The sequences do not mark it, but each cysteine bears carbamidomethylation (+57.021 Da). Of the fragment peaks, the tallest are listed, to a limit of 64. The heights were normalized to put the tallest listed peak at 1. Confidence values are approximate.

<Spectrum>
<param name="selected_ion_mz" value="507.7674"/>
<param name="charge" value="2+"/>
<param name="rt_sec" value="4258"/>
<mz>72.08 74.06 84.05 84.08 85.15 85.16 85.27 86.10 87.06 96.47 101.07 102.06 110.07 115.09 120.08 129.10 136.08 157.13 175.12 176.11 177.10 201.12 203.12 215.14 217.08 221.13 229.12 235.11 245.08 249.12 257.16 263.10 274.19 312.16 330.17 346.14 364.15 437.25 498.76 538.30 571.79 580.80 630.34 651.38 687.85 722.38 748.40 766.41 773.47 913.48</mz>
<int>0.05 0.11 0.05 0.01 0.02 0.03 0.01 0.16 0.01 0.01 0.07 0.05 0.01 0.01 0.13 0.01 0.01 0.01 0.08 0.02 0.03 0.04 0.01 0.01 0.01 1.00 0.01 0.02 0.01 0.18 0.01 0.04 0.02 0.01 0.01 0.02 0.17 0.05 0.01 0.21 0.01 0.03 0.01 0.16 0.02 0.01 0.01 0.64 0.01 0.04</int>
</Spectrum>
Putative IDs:
* TFDITYVR (0.99)
Modified residues: none | Explained intensity: 87% | Bonds covered: 7 of 7 | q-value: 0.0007 | Protein match: Lam-2 (WBGene00276112, A0A2A6CR85) | Residues: 146-153 | Taxon: Pristionchus pacificus | Observed mass: 1013.520 Da
Annotation:
V immonium: 72.08
a1: 74.06
L/I immonium: 86.10
F immonium: 120.08
Y immonium: 136.08
y1: 175.12
internal DI-CO: 201.12
internal IT: 215.14
a2: 221.13
internal DI: 229.12
internal FD-CO: 235.11
b2: 249.12
y2-NH3: 257.16
internal FD: 263.10
y2: 274.19
internal DIT-H2O: 312.16
internal DIT: 330.17
b3-H2O: 346.14
b3: 364.15
y3: 437.25
precursor-H2O 2+: 498.76
y4: 538.30
y5: 651.38
y6-H2O: 748.40
y6: 766.41
y7: 913.48

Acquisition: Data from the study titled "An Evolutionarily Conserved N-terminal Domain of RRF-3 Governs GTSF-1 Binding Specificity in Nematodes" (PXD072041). The study's record names Caenorhabditis briggsae and Pristionchus pacificus. Sample details: material: whole animals (gravid adults); genotype: wild type; treatment: IgG control (rabbit IgG); time: adult; extract: immunoprecipitation. Protease used: trypsin. Fragment spectra were generated by HCD and measured on Q Exactive Plus.